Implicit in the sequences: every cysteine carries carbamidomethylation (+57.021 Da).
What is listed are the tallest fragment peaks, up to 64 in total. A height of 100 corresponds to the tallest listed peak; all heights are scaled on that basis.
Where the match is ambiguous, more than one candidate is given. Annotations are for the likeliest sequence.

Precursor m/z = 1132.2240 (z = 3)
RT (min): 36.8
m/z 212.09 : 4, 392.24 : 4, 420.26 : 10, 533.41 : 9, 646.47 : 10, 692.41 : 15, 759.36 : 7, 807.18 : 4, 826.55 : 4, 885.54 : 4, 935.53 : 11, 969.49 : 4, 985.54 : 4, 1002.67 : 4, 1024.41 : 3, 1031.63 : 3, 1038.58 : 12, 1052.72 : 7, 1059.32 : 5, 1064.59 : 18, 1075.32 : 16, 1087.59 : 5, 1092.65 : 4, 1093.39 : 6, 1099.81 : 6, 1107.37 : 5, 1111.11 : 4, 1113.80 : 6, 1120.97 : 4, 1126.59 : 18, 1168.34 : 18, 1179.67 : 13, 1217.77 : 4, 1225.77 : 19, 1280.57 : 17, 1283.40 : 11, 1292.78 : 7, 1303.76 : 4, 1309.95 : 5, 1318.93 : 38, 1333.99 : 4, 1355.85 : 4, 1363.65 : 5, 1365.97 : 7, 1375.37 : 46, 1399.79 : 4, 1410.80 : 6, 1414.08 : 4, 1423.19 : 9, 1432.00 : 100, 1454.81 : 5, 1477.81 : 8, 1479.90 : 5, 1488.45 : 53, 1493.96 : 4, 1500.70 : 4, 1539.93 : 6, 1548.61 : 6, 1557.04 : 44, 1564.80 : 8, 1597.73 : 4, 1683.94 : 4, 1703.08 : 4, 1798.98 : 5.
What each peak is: 692.41 y(6), 935.53 y(9), 1064.59 y(10), 1179.67 y(11), 1292.78 y(12), 1363.65 y(13), 1477.81 y(14), 1564.80 y(15), 1075.32 y(20)^2, 1168.34 y(22)^2, 1225.77 y(23)^2, 1283.40 y(24)^2, 1318.93 y(25)^2, 1375.37 y(26)^2, 1432.00 y(27)^2, 1488.45 y(28)^2, 1557.04 y(29)^2, 1038.58 y(29)^3, 212.09 b(2), 420.26 b(4), 533.41 b(5), 646.47 b(6), 1099.81 b(21)-H2O^2, 392.24 a(4), 1423.19 y(27)-NH3^2 or y(27)-H2O^2, 1126.59 precursor-H2O^3
Suggested sequence: NPAHILIADDADRVETVSNALDEGADFGELAR [very high, 99%]
Modified residues: none
Formula: C144H228N42O53
Calculated mass: 3393.6437 Da
Share of listed intensity explained: 73%
Bond coverage: 18 of 31
Measured neutral mass: 3393.650 Da
Order not shown by the fragments: N1-P2, A11-D12, R13-V17, G24-D26, F27-R32

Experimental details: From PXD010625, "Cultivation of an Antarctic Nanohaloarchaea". Sample details: run type: fraction series; organism: Candidatus Nanohaloarchaeum antarcticus with Halorubrum lacusprofundi (enrichment co-culture); material: cells (whole cell protein extract); extract: SDS-PAGE gel slice, in-gel trypsin digest; fraction: gel slice 52-95 kDa. Proteins were digested with trypsin. Acquisition was done on Orbitrap Fusion Lumos. Fragments were measured at unit resolution, so match them within 0.5 m/z.